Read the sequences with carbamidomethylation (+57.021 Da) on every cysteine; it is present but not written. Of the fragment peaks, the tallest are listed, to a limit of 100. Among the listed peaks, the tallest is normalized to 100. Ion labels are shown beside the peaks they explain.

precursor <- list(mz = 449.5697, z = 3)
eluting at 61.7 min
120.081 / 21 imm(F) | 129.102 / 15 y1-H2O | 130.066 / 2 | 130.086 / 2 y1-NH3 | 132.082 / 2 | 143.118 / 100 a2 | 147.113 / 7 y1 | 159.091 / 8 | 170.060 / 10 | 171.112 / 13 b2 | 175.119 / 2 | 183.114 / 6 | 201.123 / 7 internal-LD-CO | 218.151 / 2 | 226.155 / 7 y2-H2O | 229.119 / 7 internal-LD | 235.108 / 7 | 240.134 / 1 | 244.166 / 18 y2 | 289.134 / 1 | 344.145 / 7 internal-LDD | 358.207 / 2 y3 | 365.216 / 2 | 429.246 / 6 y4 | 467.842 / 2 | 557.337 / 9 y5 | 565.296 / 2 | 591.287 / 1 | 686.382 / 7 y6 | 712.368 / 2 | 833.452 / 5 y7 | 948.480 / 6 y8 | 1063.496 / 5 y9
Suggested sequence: GLLDDFEKANPK (prob. 99%)
Mods: none
Theoretical neutral mass: 1345.6878 Da
Error: -0.4 ppm
Backbone bonds with an ion: 10 of 11
Precursor neutral mass: 1345.687 Da
Order not fixed by the main ion series: G1-L2

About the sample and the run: The sample was sourced from Microbacterium sp. Sample details: strain: HG3. Proteolysis was carried out with trypsin. Instrument of acquisition: Q Exactive HF.